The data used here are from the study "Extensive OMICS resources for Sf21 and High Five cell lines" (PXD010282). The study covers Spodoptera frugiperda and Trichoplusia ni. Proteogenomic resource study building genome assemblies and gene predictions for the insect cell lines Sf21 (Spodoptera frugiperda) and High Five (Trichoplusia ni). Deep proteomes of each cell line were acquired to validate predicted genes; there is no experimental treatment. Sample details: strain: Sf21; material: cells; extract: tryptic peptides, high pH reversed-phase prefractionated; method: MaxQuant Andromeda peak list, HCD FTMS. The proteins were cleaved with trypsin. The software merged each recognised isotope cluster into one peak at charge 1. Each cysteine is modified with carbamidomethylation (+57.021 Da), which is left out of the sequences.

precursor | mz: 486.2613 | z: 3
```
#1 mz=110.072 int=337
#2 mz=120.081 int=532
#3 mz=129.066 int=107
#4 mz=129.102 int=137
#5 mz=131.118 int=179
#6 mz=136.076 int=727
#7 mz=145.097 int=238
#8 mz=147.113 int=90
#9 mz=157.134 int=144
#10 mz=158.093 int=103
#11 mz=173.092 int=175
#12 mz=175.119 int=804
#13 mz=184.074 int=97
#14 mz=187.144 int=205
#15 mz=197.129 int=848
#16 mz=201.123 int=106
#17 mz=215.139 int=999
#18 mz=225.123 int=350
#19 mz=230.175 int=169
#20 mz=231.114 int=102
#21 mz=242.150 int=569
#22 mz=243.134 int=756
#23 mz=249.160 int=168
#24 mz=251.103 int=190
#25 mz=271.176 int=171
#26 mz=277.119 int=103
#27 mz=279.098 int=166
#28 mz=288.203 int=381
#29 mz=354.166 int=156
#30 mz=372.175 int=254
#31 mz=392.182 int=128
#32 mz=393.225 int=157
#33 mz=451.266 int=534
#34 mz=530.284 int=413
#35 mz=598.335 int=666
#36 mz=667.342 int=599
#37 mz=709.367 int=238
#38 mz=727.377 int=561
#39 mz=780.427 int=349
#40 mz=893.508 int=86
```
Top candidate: ATLDYLLHHFAR
Reliability: 0.99
Runners-up: none found
Elemental formula: C68H101N19O17
Precursor error: -0.1 ppm
Intensity explained: 36%
Backbone bonds with an ion: 7 of 11
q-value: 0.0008
Residues the ladder does not order: A1-T2, L3-Y5, F10-A11
Fragment ions: y1 175.119 | y3 393.225 | y4 530.284 | y5 667.342 | y6 780.427 | y7 893.508 | b2 173.092 | y1-17 158.093 | a2 145.097 | int. LDY 392.182 | imm H 110.072 | imm F 120.081 | imm Y 136.076